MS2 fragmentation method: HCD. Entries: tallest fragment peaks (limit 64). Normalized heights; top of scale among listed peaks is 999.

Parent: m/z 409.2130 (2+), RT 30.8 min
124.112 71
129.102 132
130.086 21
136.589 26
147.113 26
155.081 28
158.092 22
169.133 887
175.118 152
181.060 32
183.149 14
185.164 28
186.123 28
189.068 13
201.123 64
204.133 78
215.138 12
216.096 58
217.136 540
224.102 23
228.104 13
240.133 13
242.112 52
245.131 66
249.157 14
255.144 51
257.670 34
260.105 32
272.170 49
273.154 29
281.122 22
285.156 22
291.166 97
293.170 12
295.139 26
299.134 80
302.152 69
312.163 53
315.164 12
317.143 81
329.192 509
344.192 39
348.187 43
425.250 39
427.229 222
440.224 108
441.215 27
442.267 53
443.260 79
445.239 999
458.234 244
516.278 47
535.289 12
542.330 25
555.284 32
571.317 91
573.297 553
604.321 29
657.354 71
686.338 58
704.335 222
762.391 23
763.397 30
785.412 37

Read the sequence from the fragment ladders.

Neutral precursor mass: 816.411 Da, from m/z 409.2130 at charge 2+.

y ladder, starting at 19.018 for water plus a proton, read from the C-terminus:
y1 147.113: +128.095 = K
y2 204.133: +57.020 = G
y3 291.166: +87.033 = S
y4 348.187: +57.021 = G
y5 445.239: +97.052 = P
y6 516.278: +71.039 = A
y7 573.297: +57.019 = G
y8 704.335: +131.038 = M
How far from the last y ion to MH+? 113.08 = L/I

We read the b series from the N-terminus, starting from a proton (1.007):
b2 245.131: +244.124 = a gap, perhaps F + P, or L/I + M
b3 302.152: +57.021 = G

IMGAPGSGK, calculated mass 816.416 Da, is the peptide that was matched. Telling L from I takes more than these masses.

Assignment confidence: confident, 99%
Peaks accounted for: 445.239 -> y5, 573.297 -> y7, 217.136 -> a2, 427.229 -> y5-H2O, 704.335 -> y8, 129.102 -> y1-H2O, 291.166 -> y3, 299.134 -> int PGSG, 204.133 -> y2, 302.152 -> b3, 245.131 -> b2, 242.112 -> int PGS, 516.278 -> y6, 348.187 -> y4, 260.105 -> int MGA, 555.284 -> y7-H2O, 273.154 -> y3-H2O, 155.081 -> int PG, 186.123 -> y2-H2O, 147.113 -> y1, 224.102 -> int PGS-H2O, 130.086 -> y1-NH3, 189.068 -> int MG